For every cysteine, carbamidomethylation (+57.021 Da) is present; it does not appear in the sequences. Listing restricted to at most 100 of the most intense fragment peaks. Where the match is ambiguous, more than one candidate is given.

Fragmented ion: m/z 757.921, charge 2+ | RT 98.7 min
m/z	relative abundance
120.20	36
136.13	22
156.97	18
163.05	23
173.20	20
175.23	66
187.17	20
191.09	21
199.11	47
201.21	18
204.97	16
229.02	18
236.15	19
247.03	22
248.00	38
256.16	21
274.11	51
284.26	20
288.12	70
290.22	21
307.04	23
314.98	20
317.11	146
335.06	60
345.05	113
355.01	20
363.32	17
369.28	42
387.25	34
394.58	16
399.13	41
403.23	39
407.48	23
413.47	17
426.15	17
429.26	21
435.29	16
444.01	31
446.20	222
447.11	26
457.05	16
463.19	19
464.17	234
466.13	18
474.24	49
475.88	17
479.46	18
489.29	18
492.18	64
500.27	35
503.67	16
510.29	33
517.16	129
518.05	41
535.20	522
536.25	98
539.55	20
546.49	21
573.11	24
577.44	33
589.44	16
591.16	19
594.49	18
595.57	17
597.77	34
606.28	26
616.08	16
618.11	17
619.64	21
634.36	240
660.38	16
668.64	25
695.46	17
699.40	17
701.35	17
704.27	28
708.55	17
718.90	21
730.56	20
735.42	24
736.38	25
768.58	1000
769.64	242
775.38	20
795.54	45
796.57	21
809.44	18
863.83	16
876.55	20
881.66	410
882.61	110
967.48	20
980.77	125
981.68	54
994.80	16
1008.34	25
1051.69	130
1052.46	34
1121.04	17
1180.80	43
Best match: [+43.0058]-FGSEAVIPGNIIVR
Est. probability: 85%
Calculated mass: 1513.8253 Da
Explained intensity: 69%
Cleavages seen: 9 of 13
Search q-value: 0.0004
From protein: Large ribosomal subunit protein bL27 (rpmA, A9VYM7)
Protein positions: 26-39
Taxon: Methylorubrum extorquens
Order not fixed by the main ion series: G2-S3, P8-I11
Assignments: 768.58 y7, 535.20 b5, 881.66 y8, 769.64 y7 M+1, 634.36 b6, 464.17 b4, 446.20 b4-H2O, 317.11 b3-H2O, 1051.69 y10, 517.16 b5-H2O, 980.77 y9, 882.61 y8 M+1, 536.25 b5 M+1, 175.23 y1, 335.06 b3, 981.68 y9 M+1, 274.11 y2, 1180.80 y11, 369.28 y3-H2O, 518.05 b5-H2O M+1, 120.20 immonium F, 387.25 y3, 447.11 b4-H2O M+1, 606.28 a6, 256.16 y2-H2O, 191.09 b1

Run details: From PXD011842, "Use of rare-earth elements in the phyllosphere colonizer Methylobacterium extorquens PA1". Sample origin: Methylorubrum extorquens PA1. Recorded for this sample: strain: PA1; material: bacterial cells. Digest: trypsin. MS2 spectra: HCD, acquired on Orbitrap Fusion. Expect fragment mass errors of up to 0.5 m/z.